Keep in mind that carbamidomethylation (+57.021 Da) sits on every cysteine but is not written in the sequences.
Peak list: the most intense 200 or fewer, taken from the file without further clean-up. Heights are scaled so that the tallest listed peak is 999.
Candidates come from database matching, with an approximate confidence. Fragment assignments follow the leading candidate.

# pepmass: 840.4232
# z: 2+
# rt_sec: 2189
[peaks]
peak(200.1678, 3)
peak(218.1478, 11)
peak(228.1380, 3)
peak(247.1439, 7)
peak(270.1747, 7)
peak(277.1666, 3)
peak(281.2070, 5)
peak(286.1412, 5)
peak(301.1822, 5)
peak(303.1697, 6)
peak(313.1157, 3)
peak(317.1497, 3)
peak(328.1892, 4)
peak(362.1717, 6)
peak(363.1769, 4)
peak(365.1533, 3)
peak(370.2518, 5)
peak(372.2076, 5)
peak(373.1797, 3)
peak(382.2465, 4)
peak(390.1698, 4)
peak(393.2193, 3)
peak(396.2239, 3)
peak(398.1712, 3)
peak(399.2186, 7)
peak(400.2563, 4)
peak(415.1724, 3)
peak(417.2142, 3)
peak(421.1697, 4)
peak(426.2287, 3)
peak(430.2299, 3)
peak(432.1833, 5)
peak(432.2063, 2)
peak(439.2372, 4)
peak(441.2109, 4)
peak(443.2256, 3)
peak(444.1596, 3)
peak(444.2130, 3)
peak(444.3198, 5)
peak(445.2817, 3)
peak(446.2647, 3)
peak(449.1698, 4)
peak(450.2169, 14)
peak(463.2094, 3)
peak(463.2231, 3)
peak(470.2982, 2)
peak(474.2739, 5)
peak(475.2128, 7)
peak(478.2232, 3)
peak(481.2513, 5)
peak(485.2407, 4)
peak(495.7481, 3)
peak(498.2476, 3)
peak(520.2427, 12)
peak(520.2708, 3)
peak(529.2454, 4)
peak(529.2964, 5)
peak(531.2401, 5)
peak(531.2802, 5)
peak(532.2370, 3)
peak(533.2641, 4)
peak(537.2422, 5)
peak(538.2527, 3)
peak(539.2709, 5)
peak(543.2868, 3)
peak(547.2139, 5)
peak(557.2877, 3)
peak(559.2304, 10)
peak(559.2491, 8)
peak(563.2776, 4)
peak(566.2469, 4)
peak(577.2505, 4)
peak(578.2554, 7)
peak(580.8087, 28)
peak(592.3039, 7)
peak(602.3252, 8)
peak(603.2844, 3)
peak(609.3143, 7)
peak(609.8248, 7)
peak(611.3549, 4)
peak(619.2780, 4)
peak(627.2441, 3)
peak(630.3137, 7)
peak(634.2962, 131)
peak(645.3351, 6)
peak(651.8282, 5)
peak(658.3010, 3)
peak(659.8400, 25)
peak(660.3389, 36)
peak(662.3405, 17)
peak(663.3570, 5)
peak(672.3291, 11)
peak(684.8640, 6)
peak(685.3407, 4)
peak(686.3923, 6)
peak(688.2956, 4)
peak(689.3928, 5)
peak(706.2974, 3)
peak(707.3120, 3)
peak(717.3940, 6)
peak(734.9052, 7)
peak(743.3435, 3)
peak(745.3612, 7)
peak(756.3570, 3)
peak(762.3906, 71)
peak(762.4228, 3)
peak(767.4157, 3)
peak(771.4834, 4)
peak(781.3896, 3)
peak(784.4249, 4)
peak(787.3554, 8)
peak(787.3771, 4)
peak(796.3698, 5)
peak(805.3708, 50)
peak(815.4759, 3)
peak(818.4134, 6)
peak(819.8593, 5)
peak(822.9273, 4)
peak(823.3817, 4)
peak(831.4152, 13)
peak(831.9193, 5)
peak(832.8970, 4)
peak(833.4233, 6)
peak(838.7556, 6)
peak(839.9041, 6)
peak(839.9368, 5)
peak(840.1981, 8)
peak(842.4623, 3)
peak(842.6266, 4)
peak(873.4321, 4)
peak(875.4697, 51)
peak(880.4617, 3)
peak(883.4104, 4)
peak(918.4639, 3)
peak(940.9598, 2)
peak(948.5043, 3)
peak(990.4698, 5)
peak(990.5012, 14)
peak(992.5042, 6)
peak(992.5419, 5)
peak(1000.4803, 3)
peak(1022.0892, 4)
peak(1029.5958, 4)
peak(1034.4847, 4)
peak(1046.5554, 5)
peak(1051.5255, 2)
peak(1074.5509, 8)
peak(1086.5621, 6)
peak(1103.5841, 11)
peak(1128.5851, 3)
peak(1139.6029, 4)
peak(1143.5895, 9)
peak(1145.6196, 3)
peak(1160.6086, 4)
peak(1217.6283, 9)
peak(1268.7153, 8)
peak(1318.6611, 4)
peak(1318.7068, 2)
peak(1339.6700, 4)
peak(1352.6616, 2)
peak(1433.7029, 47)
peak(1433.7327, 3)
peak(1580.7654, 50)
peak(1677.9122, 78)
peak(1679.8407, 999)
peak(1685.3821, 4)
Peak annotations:
1679.8407 → parent
634.2962 → y6
762.3906 → y7
875.4697 → y8
1580.7654 → y15
805.3708 → b8
1433.7029 → y14
660.3389 → y13^2 isotope
580.8087 → y11^2
659.8400 → y13^2
990.5012 → y9
831.4152 → parent-18^2
520.2427 → b5
1103.5841 → y10
672.3291 → b7-18
1217.6283 → y12
559.2491 → b6-18
787.3554 → b8-18
745.3612 → y7-17
609.3143 → y12^2
247.1439 → b2
362.1717 → b3
1086.5621 → y10-17
537.2422 → y5
831.9193 → parent-18^2 isotope
1046.5554 → b10
286.1412 → internal GLD
1160.6086 → y11
421.1697 → internal FDTG
543.2868 → y10-18^2
470.2982 → internal LDIK
Suggested sequence: VFDTGGLDIKPSSGMR [confident]
Mods: none
Molecular formula: C72H118N20O24S
Theoretical neutral mass: 1678.8349 Da
Error: -1.8 ppm
Matched intensity: 71%
Bond coverage: 11 of 15
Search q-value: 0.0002
Organism: Caulobacter vibrioides
Neutral mass: 1678.832 Da
Termini: one end was not made by the enzyme

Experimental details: organism=Caulobacter vibrioides NA1000. Recorded for this sample: strain: NA1000; material: whole cells. Peptides were produced with trypsin as the protease. The mass spectrometer used for acquisition was timsTOF Pro.